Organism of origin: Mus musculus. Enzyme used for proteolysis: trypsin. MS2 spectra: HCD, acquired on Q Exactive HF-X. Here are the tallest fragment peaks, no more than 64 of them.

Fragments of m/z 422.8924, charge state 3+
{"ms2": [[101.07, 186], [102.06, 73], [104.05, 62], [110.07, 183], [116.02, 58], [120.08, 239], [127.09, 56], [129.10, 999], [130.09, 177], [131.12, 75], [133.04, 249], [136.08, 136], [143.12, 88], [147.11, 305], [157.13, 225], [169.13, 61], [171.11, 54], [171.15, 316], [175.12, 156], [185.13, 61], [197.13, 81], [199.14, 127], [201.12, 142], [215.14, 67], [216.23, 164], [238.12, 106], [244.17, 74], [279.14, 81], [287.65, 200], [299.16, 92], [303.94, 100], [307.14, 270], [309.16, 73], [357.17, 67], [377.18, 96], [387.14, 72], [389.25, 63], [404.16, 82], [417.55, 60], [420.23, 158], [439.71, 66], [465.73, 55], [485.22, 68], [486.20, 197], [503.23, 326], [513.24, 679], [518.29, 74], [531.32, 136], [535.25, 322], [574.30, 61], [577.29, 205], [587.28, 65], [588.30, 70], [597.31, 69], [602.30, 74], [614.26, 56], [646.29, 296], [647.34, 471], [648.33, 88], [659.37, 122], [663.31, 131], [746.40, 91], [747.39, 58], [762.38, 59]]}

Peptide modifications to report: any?
No modification to report.

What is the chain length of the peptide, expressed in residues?
10 residues.

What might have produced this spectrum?
LKFETERGMR
Confidence in the match: very strong

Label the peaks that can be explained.
y1 (175.12); y5 (648.33); y7 2+ (439.71); y8 2+ (513.24); y9 2+ (577.29); b3 (389.25); b4 (518.29); E immonium (102.06); M immonium (104.05); F immonium (120.08)
Another precursor seems to contribute: C[Carbamidomethyl]DKVVQDLC[Carbamidomethyl]K, 3+, precursor 422.21. Ions: y1 (147.11); y2 (307.14); b3 (404.16); y3 (420.23); b4 (503.23); y4 (535.25); b5 (602.30); y5 (663.31); y6 (762.38)